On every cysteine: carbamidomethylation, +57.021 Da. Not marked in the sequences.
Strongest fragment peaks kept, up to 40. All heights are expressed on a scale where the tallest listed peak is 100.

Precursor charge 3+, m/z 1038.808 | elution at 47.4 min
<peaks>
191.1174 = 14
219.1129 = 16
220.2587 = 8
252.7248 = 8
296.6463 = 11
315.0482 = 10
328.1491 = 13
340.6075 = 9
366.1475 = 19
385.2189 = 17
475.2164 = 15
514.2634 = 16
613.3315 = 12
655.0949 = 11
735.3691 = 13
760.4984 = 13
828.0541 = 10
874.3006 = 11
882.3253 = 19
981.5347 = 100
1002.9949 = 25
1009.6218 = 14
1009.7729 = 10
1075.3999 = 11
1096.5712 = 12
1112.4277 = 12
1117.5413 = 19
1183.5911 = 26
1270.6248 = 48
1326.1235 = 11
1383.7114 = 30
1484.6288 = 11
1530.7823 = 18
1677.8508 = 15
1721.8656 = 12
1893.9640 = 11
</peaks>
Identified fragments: 385.22 = y3 +HTK, 514.26 = y4 +E, 613.33 = y5 +V, 981.53 = y9, 1096.57 = y10 +D, 1183.59 = y11 +S, 1270.62 = y12 +S, 1383.71 = y13 +L, 1530.78 = y14 +F, 1677.85 = y15 +F, 1002.99 = y18++ +PTE, 219.11 = b2 +AF, 366.15 = b3 +M[+15.9949], 882.33 = b8, 1484.63 = b27++, 191.12 = a2, 328.15 = int. PTE, 475.22 = int. PTEF, 735.37 = int. PTEFFL
Proposed peptide: AFM[+15.9949]TDDGQPMPTEFFLSSDPSAIVEHTK 98%
Modifications: oxidation on M3
Share of listed intensity explained: 70%
From protein: glutamine--fructose-6-phosphate transaminase (isomerizing) (CTHT_0003740, G0RZP9)
Species: Chaetomium thermophilum
Observed mass: 3113.402 Da

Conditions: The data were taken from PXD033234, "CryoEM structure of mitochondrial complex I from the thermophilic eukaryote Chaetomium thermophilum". Taxon: Thermochaetoides thermophila. Experimental condition: material: purified mitochondrial complex I. Proteins were digested with trypsin. The peptide ions were fragmented by HCD; the mass spectrometer was Orbitrap Fusion Lumos.